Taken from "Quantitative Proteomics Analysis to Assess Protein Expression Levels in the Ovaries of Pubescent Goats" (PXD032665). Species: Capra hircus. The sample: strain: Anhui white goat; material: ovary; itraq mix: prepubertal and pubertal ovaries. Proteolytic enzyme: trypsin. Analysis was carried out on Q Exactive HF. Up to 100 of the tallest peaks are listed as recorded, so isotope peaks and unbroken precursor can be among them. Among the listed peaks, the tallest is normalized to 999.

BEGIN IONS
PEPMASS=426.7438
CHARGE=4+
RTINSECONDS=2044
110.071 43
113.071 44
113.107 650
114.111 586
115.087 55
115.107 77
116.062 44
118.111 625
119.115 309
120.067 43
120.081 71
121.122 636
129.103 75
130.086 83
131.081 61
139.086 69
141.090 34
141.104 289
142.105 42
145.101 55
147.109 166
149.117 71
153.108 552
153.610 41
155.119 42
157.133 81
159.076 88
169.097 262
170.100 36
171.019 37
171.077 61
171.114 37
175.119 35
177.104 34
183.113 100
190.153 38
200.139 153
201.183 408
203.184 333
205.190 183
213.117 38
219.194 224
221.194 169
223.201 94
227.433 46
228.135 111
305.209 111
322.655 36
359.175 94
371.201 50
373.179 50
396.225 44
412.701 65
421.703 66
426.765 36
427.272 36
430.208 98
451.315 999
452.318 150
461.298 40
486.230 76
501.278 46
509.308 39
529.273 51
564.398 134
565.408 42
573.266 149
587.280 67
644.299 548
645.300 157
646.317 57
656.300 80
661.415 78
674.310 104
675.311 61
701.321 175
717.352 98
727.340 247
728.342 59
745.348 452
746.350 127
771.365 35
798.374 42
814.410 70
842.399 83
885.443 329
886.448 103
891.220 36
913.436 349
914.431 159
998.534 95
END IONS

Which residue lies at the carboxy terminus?
Lysine, K.

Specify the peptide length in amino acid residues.
13 residues.

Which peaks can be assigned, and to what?
451.315 is y1+ | 564.398 is y2+ | 159.076 is b2+ | 430.208 is b4+ | 529.273 is b5+ | 644.299 is b6+ | 322.655 is b6++ | 745.348 is b7+ | 373.179 is b7++ | 842.399 is b8+ | 421.703 is b8++ | 913.436 is b9+ | 661.415 is y3-NH3+ | 727.340 is b7-H2O+ | 412.701 is b8-H2O++ | 131.081 is a2+ | 501.278 is a5+ | 717.352 is a7+ | 814.410 is a8+ | 885.443 is a9+ | 371.201 is internal DRV | 396.225 is internal PALN | 486.230 is internal DRVD | 509.308 is internal PALNL | 113.107 is tag reporter | 114.111 is tag reporter | 115.107 is tag reporter | 118.111 is tag reporter | 119.115 is tag reporter | 121.122 is tag reporter | 452.318 is y1+ isotope | 645.300 is b6+ isotope | 728.342 is b7-H2O+ isotope | 746.350 is b7+ isotope | 886.448 is a9+ isotope

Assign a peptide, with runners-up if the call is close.
ASDRVDTPALNLK(+304.21)
Confidence: very high, 99%
Lower-ranked matches: none

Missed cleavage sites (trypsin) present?
Number missed: 1, directly after R4.

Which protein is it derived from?
Collagen alpha-3(VI) chain (A0A8C2RV80), residues 951 to 963; it is shared, with other genes numbering 8.